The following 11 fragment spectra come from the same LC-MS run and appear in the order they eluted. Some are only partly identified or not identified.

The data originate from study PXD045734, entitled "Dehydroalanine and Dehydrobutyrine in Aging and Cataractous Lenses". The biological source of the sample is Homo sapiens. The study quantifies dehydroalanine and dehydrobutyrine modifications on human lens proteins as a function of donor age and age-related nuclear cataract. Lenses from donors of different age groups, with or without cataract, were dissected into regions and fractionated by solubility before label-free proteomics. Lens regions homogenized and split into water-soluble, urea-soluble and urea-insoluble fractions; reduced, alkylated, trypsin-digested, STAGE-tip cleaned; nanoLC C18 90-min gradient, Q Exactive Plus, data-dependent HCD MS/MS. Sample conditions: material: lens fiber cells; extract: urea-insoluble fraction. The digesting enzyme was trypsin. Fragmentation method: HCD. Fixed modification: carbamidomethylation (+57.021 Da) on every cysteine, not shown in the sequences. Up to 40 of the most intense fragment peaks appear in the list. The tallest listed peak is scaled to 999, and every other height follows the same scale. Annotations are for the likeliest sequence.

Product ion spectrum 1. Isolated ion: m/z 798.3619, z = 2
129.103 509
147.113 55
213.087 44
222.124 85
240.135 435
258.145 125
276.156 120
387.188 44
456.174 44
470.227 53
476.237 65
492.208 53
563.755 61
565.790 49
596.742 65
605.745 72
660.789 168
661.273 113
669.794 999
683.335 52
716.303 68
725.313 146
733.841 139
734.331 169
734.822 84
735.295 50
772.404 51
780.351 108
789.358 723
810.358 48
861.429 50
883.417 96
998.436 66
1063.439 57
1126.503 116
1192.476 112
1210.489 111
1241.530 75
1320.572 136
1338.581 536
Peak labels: y1 = 147.11, y2 = 276.16, y4 = 476.24, y8 = 883.42, y9 = 998.44, y10 = 1126.50, y10^2 = 563.76, y11 = 1241.53, y12 = 1338.58, y12^2 = 669.79, y13^2 = 733.84, b2 = 258.15, b4 = 470.23, b12 = 1320.57, b12^2 = 660.79, b13^2 = 725.31, y1-H2O = 129.10, y3-H2O = 387.19, b2-H2O = 240.14, b13-H2O^2 = 716.30, prec-H2O^2 = 789.36, int(PD) = 213.09, int(PDQD) = 456.17
Match: EKPDQDAEGKAEEK with a sodium ion in place of a proton (+21.982 Da); the site is not settled 90%
Protein: Brain acid soluble protein 1 (BASP1, P80723)

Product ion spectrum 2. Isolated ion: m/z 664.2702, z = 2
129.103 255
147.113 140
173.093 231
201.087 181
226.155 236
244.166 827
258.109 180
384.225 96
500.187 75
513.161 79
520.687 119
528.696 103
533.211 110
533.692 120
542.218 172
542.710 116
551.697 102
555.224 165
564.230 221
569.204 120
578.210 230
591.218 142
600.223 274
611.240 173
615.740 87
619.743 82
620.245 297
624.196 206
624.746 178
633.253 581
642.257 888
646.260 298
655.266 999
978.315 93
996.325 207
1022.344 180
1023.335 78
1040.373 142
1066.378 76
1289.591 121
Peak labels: y1 = 147.11, y2 = 244.17, y11^2 = 564.23, b2 = 201.09, b3 = 258.11, y1-H2O = 129.10, y2-H2O = 226.16, y4-H2O = 384.23, y11-H2O^2 = 555.22, y12-H2O^2 = 619.74, y12-NH3^2 = 620.25, a2 = 173.09, prec-H2O^2 = 655.27
Match: AEGAATEEEGTPK, carrying a calcium ion in place of two protons (+37.947 Da) at an undetermined site 40% / something unlisted 60%

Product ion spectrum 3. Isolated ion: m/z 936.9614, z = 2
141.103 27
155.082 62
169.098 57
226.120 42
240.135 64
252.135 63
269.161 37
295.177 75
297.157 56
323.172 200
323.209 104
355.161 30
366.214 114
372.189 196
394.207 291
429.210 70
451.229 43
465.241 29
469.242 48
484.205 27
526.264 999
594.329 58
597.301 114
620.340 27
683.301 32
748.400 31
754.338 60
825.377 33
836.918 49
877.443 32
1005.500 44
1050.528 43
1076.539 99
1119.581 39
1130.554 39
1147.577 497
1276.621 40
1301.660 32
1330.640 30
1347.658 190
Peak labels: y5 = 372.19, y6 = 429.21, y7 = 526.26, y8 = 597.30, y18^2 = 836.92, b6 = 594.33, b12 = 1276.62, b13 = 1347.66, b13-NH3 = 1330.64, int(AP-CO) = 141.10, int(PG) = 155.08, int(AP) = 169.10, int(APG) = 226.12, int(AAP) = 240.14, int(PGP) = 252.14, int(AAPG) = 297.16, int(APGP) = 323.17, int(PPK) = 323.21, int(PEQ) = 355.16, int(PGPAA) = 394.21, int(PGPAAG) = 451.23, int(PEQE) = 484.21, int(PPKAPE) = 620.34, int(PEQEQA) = 683.30
Match: AEPPKAPEQEQAAPGPAAGG 90%
Monoisotopic mass: 1871.9014 Da
Error: +3.7 ppm
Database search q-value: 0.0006
Protein: Brain acid soluble protein 1 (BASP1, P80723)
Termini: one end was not made by the enzyme

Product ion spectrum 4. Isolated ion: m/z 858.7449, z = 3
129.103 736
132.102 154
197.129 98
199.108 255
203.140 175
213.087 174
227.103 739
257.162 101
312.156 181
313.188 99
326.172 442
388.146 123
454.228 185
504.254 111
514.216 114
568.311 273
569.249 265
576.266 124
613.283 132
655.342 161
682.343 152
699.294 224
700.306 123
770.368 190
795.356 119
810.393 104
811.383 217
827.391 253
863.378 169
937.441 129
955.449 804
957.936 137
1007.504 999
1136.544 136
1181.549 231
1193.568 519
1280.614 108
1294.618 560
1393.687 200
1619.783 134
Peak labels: y1 = 132.10, y2 = 203.14, b3 = 257.16, b6 = 568.31, b7 = 655.34, y3-H2O = 313.19, b10-NH3 = 937.44
Match: GAKPDVSNGQPEVTGEPVELNTQAL + an aluminium ion in place of three protons (+23.958 Da) (site open) 40% / something unlisted 60%

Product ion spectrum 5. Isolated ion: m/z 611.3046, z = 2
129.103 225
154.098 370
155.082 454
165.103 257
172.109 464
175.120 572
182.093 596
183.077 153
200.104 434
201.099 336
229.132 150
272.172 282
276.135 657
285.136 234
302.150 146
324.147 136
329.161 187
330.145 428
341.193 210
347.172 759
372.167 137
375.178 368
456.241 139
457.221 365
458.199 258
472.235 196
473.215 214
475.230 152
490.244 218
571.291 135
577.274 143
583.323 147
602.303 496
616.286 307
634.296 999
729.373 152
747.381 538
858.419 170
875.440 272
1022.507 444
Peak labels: y1 = 175.12, y3 = 490.24, y4 = 577.27, y5 = 634.30, y6 = 747.38, y7 = 875.44, y8 = 1022.51, b2 = 200.10, b3 = 347.17, b4 = 475.23, y2-H2O = 375.18, y3-H2O = 472.24, y3-NH3 = 473.22, y5-H2O = 616.29, y6-H2O = 729.37, y7-NH3 = 858.42, b2-H2O = 182.09, b2-NH3 = 183.08, b3-H2O = 329.16, b3-NH3 = 330.15, b4-H2O = 457.22, b5-NH3 = 571.29, a2 = 172.11, prec-H2O^2 = 602.30, int(FQ) = 276.14
Match: QAFQIGSPW[Dioxidation]R 90%
Monoisotopic mass: 1220.5938 Da
Error: +0.7 ppm
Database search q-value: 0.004
Protein: Aldehyde dehydrogenase 1A1 (ALDH1A1, P00352)

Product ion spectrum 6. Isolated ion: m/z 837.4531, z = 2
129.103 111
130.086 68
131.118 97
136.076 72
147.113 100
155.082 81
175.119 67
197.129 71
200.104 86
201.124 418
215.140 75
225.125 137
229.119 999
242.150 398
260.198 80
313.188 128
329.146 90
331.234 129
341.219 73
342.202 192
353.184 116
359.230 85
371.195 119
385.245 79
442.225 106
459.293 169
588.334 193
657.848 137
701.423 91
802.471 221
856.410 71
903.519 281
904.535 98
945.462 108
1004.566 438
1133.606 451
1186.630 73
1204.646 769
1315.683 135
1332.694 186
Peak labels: y1 = 147.11, y2 = 260.20, y3 = 331.23, y4 = 459.29, y5 = 588.33, y6 = 701.42, y7 = 802.47, y8 = 903.52, y9 = 1004.57, y10 = 1133.61, y11 = 1204.65, y12 = 1332.69, b2 = 229.12, b3 = 342.20, y1-H2O = 129.10, y1-NH3 = 130.09, y11-H2O = 1186.63, y12-NH3 = 1315.68, y12-H2O^2 = 657.85, a2 = 201.12, int(TL-H2O) = 197.13, int(QA) = 200.10, int(TL) = 215.14, int(LQ) = 242.15, int(LQA) = 313.19, int(QAQ[Deamidated]) = 329.15, int(ELQ-H2O) = 353.18, int(ELQ) = 371.20
Match: VELQAQ[Deamidated]TTTLEQAIK 99%
Monoisotopic mass: 1672.8883 Da
Error: +2.0 ppm
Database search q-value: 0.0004
Protein: Filensin (BFSP1, Q12934)

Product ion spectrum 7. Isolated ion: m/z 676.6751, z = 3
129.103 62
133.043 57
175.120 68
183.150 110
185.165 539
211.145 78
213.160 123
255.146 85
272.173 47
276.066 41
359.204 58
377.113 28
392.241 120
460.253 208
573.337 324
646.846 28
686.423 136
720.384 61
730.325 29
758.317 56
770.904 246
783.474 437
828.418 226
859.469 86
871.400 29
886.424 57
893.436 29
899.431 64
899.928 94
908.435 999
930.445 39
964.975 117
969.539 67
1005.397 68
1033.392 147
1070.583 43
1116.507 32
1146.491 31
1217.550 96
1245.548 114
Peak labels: no assignments
Match: no confident match

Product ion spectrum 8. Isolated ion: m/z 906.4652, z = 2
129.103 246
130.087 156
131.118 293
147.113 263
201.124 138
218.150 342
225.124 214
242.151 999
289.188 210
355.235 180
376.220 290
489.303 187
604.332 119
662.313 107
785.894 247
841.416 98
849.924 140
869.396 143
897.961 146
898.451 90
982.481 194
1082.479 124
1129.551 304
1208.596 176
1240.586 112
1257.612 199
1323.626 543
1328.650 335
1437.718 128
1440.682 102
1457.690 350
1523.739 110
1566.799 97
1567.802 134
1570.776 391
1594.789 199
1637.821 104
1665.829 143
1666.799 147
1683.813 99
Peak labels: y1 = 147.11, y2 = 218.15, y3 = 289.19, y4 = 376.22, y5 = 489.30, y6 = 604.33, y8 = 869.40, y9 = 982.48, y10 = 1129.55, y11 = 1257.61, y12 = 1328.65, y13 = 1457.69, y14 = 1570.78, y14^2 = 785.89, y15^2 = 849.92, b2 = 242.15, b3 = 355.24, b10 = 1208.60, b11 = 1323.63, b13 = 1523.74, b14 = 1594.79, b15 = 1665.83, y1-H2O = 129.10, y1-NH3 = 130.09, y2-NH3 = 201.12, y11-NH3 = 1240.59, y15-NH3^2 = 841.42, b2-NH3 = 225.12, a15 = 1637.82
Match: LQLEAQFLQDDISAAK with a sodium ion in place of a proton (+21.982 Da) (unlocalised) 90%
Protein: Filensin (BFSP1, Q12934)

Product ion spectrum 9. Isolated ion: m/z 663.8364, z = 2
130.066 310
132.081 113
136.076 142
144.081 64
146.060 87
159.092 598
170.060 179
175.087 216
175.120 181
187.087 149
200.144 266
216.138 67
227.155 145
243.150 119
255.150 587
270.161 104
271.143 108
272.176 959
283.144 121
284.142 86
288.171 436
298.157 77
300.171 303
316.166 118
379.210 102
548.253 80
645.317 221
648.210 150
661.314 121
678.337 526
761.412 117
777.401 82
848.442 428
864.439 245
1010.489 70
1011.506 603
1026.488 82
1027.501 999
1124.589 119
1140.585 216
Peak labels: y1 = 175.12, y3 = 379.21, y5 = 678.34, y6 = 777.40, y7 = 864.44, y8 = 1027.50, y9 = 1140.59, b2 = 300.17, y5-NH3 = 661.31, a2 = 272.18, imm(Y) = 136.08, imm(W) = 159.09
Match: WLYSVPW[Oxidation]GFR 65% / WLYSVP[Oxidation]WGFR 5% / something unlisted 30%

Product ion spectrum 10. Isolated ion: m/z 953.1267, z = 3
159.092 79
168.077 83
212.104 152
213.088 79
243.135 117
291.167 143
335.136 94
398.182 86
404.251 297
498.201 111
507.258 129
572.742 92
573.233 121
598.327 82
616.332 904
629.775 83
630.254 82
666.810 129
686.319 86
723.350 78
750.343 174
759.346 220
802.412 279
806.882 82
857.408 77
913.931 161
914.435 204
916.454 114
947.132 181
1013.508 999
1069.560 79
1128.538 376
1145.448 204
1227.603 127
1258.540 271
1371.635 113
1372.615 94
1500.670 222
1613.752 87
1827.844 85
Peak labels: y3 = 291.17, y4 = 404.25, y6 = 616.33, y7 = 802.41, y8 = 916.45, y9 = 1013.51, y9^2 = 507.26, y10 = 1128.54, y11 = 1227.60, b13^2 = 759.35, y6-H2O = 598.33, b2-H2O = 168.08, b10-NH3 = 1145.45, b10-H2O^2 = 572.74, b10-NH3^2 = 573.23, b11-NH3 = 1258.54, b11-NH3^2 = 629.78, b12-NH3^2 = 686.32, b13-NH3 = 1500.67, b13-H2O^2 = 750.34, b14-NH3 = 1613.75, b14-H2O^2 = 806.88, b16-NH3 = 1827.84, b16-H2O^2 = 913.93, prec-H2O^3 = 947.13, int(PN) = 212.10, int(DP) = 213.09, int(IE) = 243.14, int(PNW) = 398.18, int(PNWPDL) = 723.35, imm(W) = 159.09, b16-H2O^2 13C = 914.44
Match: QGPSYQN[Deamidated]DRDLIELVDPNWPDLGSK 45% / QGPSYQ[Deamidated]NDRDLIELVDPNWPDLGSK 30% / QGPSYQNDR[Deamidated]DLIELVDPNWPDLGSK 5% / something unlisted 20%
Protein: Lactase-like protein (LCTL, Q6UWM7)

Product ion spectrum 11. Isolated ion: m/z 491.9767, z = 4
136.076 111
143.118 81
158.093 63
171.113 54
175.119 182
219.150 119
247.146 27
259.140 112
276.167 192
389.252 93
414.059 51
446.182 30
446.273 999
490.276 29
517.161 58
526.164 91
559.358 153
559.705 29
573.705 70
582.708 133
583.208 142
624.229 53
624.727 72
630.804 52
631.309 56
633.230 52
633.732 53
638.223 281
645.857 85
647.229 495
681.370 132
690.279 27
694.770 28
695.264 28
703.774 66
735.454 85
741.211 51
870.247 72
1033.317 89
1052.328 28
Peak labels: y1 = 175.12, y2 = 276.17, y3 = 389.25, y4 = 446.27, y5 = 559.36, y1-NH3 = 158.09, y2-NH3 = 259.14, b6-H2O = 741.21, b7-H2O = 870.25, b8-H2O = 1033.32, int(LG-CO) = 143.12, int(LG) = 171.11, imm(Y) = 136.08
Match: EFEGEEEYLEILGITR with a calcium ion in place of two protons (+37.947 Da); the site is not settled 40% / something unlisted 60%